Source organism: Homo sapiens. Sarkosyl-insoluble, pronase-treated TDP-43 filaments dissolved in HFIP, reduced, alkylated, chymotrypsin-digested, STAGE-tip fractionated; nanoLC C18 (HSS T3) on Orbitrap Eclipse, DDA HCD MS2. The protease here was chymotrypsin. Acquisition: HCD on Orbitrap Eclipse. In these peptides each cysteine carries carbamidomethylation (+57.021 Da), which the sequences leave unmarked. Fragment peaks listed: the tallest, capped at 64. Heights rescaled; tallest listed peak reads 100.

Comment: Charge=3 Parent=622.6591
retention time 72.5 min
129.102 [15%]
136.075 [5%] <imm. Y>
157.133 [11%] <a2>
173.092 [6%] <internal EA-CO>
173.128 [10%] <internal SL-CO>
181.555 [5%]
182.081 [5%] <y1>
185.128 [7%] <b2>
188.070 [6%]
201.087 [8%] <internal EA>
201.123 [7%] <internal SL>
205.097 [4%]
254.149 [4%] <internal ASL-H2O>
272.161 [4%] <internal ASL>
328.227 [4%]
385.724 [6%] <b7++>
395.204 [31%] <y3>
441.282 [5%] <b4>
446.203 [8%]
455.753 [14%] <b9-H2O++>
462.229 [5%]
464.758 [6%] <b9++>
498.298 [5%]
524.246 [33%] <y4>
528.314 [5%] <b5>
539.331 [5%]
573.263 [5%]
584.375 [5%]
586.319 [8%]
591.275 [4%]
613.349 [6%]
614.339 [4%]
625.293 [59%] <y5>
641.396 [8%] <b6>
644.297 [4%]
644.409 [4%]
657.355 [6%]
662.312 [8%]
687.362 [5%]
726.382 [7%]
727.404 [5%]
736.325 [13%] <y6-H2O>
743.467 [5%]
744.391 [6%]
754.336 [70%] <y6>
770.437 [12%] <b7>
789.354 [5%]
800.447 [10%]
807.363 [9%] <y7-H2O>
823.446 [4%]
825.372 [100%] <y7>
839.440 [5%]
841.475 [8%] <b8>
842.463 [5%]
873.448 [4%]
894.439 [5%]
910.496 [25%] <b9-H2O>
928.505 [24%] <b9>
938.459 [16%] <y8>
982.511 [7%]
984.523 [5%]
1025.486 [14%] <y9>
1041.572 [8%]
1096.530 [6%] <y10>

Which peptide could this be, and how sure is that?
ALKQSLEASLAETEGRY
Reliability: secure, 99%

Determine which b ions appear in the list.
b2, b4, b5, b6, b7, b8 and b9.